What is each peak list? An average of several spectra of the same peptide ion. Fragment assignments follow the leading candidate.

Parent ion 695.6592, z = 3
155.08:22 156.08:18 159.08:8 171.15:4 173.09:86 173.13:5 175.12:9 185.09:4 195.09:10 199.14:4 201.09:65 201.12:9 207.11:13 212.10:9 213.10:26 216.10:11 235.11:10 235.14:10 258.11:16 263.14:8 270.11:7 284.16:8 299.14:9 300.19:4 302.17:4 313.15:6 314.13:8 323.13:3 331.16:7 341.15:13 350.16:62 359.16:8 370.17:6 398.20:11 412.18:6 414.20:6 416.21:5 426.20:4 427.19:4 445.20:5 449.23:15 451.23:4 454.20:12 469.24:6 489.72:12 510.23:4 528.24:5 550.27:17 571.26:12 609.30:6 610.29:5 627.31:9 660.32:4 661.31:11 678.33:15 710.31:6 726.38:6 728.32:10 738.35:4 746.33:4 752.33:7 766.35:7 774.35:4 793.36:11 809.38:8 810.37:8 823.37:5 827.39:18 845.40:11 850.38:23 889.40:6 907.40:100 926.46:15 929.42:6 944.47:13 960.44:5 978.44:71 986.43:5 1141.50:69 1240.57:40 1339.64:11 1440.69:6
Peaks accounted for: 156.08 -> y1 +H | 213.10 -> y2 +G | 350.16 -> y3 +H | 449.23 -> y4 +V | 550.27 -> y5 +T | 678.33 -> y6 +Q | 793.36 -> y7 +D | 850.38 -> y8 +G | 907.40 -> y9 +G | 454.20 -> y9 2+ | 978.44 -> y10 +A | 489.72 -> y10 2+ | 1141.50 -> y11 +Y | 571.26 -> y11 2+ | 1240.57 -> y12 +V | 1339.64 -> y13 +V | 1440.69 -> y14 +T | 201.09 -> b2 +AE | 258.11 -> b3 +G | 359.16 -> b4 +T | 746.33 -> b8 | 845.40 -> b9 +V | 944.47 -> b10 +V | 195.09 -> y2-H2O | 660.32 -> y6-H2O | 661.31 -> y6-NH3 | 331.16 -> y6-NH3 2+ | 889.40 -> y9-H2O | 445.20 -> y9-H2O 2+ | 960.44 -> y10-H2O | 341.15 -> b4-H2O | 412.18 -> b5-H2O | 728.32 -> b8-H2O | 827.39 -> b9-H2O | 926.46 -> b10-H2O | 173.09 -> a2 | 159.08 -> internal-GT | 171.15 -> internal-VV-CO | 173.13 -> internal-TV-CO | 199.14 -> internal-VV | 201.12 -> internal-TV | 207.11 -> internal-YA-CO | 216.10 -> internal-NT | 235.11 -> internal-YA | 235.14 -> internal-VY-CO | 263.14 -> internal-VY | 284.16 -> internal-TTV-H2O | 300.19 -> internal-TVV | 302.17 -> internal-TTV | 416.21 -> internal-NTTV
Best hit: AEGTANTTVVYAGGDQTVHGH (0.99)
Modifications: none | Molecular formula: C87H133N27O33 | Calculated monoisotopic mass: 2083.9559 Da | Cleavages seen: 17 of 20 | Protein's organism: Escherichia coli

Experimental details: This sample is of Escherichia coli origin. Fragmentation used: HCD.